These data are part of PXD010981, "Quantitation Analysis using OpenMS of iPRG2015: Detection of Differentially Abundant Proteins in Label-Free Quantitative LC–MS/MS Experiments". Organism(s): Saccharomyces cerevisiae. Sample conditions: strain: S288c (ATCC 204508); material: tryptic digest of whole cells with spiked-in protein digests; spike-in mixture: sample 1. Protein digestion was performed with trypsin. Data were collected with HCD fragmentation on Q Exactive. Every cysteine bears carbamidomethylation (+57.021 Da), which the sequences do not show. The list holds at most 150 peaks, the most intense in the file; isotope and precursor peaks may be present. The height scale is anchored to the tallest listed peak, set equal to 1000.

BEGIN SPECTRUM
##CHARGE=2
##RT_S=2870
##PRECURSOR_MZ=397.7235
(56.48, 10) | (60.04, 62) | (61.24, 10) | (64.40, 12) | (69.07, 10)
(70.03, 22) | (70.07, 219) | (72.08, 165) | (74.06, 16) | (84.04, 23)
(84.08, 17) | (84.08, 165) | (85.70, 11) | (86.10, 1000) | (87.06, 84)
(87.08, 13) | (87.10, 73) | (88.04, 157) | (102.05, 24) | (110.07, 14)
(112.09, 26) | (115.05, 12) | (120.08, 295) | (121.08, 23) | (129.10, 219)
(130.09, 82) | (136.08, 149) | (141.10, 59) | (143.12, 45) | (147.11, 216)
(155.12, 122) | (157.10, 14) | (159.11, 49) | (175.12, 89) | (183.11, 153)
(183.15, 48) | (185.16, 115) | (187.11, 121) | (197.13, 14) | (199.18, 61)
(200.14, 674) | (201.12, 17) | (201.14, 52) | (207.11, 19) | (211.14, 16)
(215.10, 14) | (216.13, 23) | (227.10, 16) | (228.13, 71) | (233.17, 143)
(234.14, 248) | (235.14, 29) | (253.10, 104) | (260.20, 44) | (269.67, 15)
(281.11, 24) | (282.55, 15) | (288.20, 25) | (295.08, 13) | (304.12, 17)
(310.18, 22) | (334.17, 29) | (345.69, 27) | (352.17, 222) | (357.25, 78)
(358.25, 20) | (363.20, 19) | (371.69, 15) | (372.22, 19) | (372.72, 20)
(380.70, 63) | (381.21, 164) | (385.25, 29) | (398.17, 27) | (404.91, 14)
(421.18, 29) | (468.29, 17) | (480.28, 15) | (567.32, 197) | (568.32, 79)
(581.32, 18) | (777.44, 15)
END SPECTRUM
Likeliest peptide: NISVFSK
Estimated confidence: good
Theoretical neutral mass: 793.4334 Da
Mass error: -1.2 ppm
Cleavages seen: 5 of 6
Species: Saccharomyces cerevisiae
Residues the ladder does not order: N1-I2
Matched peaks:
60.04 → Imm-S
72.08 → Imm-V
84.08 → Imm-K-NH3
86.10 → Imm-L/I
87.06 → a1+
87.10 → Imm-L/I isotope
120.08 → Imm-F
121.08 → Imm-F isotope
129.10 → y1-H2O+
130.09 → y1-NH3+
147.11 → y1+
159.11 → SV-CO internal
183.11 → IS-H2O internal
187.11 → SV internal
200.14 → a2+
201.12 → IS internal
201.14 → a2+ isotope
216.13 → y2-H2O+
228.13 → b2+
234.14 → y2+
334.17 → SVF internal
363.20 → y3-H2O+
381.21 → y3+
480.28 → y4+
567.32 → y5+
568.32 → y5+ isotope